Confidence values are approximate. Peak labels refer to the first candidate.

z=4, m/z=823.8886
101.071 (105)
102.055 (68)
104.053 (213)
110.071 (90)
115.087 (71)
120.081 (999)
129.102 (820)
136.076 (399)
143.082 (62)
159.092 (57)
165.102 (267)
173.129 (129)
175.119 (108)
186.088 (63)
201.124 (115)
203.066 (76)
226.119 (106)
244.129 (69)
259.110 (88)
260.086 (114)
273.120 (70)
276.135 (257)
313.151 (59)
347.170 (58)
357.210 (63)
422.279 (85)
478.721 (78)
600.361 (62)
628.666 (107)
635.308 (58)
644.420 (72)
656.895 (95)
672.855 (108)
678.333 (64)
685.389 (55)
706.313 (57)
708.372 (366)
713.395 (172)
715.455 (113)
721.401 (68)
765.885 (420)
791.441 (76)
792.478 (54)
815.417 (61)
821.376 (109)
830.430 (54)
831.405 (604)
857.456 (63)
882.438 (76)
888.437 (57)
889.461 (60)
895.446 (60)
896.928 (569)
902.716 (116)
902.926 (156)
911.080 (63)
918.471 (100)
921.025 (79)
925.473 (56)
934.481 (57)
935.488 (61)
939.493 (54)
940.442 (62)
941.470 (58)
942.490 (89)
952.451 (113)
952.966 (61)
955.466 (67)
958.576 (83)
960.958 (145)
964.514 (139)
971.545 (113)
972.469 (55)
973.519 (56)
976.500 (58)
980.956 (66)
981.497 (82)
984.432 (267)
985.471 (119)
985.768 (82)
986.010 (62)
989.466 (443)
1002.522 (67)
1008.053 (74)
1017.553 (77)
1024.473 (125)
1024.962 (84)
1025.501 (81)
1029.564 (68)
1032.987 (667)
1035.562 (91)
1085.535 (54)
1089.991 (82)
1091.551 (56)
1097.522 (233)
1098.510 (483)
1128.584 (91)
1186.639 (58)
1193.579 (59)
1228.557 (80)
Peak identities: y1 175.119 | y11(2+) 672.855 | y12(2+) 708.372 | y13(2+) 765.885 | y14(2+) 831.405 | y15(2+) 896.928 | y16(2+) 960.958 | y17(2+) 989.466 | y18(2+) 1032.987 | y19(2+) 1098.510 | b7 821.376 | b8 984.432 | b9 1097.522 | b10 1228.557 | y9-17 1128.584 | y16-17(2+) 952.451 | y17-17(2+) 980.956 | y18-17(2+) 1024.473 | y19-17(2+) 1089.991 | int AA-28 115.087 | int AA 143.082 | int GQ 186.088 | int SGQ 273.120 | immonium Q 101.071 | immonium E 102.055 | immonium M 104.053 | immonium H 110.071 | immonium Y 136.076
Candidate: YGKELDDYLMSGQMMDAAQAMHALYRQR
Reliability: 0.90
Modifications: none; Formula: C140H218N40O44S4; Share of listed intensity explained: 45%; Bonds covered: 12 of 27; Protein's organism: Akkermansia muciniphila; Order not fixed by the main ion series: Y1-D7, A18-Q27

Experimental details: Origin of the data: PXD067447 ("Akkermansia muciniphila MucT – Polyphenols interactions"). The biological source of the sample is Akkermansia muciniphila ATCC BAA-835. Sample details: strain: MucT (ATCC BAA-835); material: cells; medium: basal medium; treatment: vehicle control; time: 21 h. Enzyme used for proteolysis: trypsin. Instrument and fragmentation method: Orbitrap Exploris 480, HCD.